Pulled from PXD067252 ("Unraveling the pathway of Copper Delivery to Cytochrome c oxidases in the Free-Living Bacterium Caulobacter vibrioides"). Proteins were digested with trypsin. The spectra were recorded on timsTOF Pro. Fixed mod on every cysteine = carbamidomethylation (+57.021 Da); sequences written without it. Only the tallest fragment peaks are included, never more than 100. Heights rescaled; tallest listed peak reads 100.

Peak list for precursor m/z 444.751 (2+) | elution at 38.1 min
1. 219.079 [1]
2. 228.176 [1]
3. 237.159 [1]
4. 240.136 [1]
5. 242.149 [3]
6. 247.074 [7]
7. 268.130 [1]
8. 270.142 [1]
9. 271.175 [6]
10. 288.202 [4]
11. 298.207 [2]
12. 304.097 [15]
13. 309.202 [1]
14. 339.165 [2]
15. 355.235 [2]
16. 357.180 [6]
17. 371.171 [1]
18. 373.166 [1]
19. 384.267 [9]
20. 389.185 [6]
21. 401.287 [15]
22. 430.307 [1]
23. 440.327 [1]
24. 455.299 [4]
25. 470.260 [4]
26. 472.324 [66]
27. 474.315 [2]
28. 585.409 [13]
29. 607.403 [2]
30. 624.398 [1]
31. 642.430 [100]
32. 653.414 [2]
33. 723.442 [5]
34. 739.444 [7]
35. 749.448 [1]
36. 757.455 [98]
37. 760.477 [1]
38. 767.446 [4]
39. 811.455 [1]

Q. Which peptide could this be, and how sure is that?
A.
* MDGLALLR (prob. 0.99)

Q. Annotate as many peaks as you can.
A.
ion	m/z
y2	288.202
y3	401.287
y4	472.324
y5	585.409
y6	642.430
y7	757.455
b2	247.074
b3	304.097
y2-17	271.175
y4-17	455.299
y7-18	739.444
a2	219.079
int GLA	242.149
int GLAL	355.235
int DGLA	357.180

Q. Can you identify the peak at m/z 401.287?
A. The m/z 401.287 peak is y3, meaning the last 3 residues (LLR), charge 1+.

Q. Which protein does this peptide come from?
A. Chemotaxis receiver domain protein cheYII (CCNA_00446, A0A0H3C4P3), residues 64 to 71.